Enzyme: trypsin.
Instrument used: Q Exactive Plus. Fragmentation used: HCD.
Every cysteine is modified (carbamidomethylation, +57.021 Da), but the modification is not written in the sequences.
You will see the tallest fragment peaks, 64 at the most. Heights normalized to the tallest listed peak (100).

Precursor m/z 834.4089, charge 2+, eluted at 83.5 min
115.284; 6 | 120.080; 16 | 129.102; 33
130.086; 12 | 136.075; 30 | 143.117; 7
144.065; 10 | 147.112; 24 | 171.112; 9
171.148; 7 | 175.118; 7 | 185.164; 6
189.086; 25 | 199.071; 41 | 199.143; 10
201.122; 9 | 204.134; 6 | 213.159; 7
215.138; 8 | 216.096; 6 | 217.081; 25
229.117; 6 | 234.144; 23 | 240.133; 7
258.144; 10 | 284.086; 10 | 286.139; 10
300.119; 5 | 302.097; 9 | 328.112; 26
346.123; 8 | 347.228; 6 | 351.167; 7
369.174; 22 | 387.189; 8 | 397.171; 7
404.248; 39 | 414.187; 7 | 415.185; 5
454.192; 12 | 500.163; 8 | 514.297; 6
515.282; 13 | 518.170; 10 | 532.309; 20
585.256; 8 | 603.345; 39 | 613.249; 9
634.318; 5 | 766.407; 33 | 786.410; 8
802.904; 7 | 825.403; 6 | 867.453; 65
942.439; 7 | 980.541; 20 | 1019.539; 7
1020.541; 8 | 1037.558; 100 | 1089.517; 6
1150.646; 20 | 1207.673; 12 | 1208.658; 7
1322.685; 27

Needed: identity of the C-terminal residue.
K = lysine.

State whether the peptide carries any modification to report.
Yes, this peptide has deamidation on N1.

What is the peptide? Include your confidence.
N[Deamidated]TEDGIGLTYAQGLSK
Match probability: 99%

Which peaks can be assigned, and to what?
129.102: y1-H2O; 130.086: y1-NH3; 136.075: Imm-Y; 143.117: internal GI-CO; 147.112: y1; 171.112: internal GI; 189.086: a2; 199.071: b2-H2O; 201.122: internal LS; 215.138: internal LT; 217.081: b2; 234.144: y2; 240.133: internal GLS-H2O; 258.144: internal GLS; 284.086: internal EDG-H2O; 286.139: internal DGI; 302.097: internal EDG; 328.112: b3-H2O; 346.123: b3; 347.228: y3; 404.248: y4; 500.163: b5-H2O; 514.297: y5-H2O; 515.282: y5-NH3; 518.170: b5; 532.309: y5; 603.345: y6; 613.249: b6-H2O; 766.407: y7; 825.403: precursor-H2O++; 867.453: y8; 980.541: y9; 1020.541: y10-NH3; 1037.558: y10; 1150.646: y11; 1207.673: y12; 1322.685: y13

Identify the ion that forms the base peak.
m/z 1037.558 = y10; the last 10 residues (GLTYAQGLSK), charge 1+.

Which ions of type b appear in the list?
b2, b3 and b5.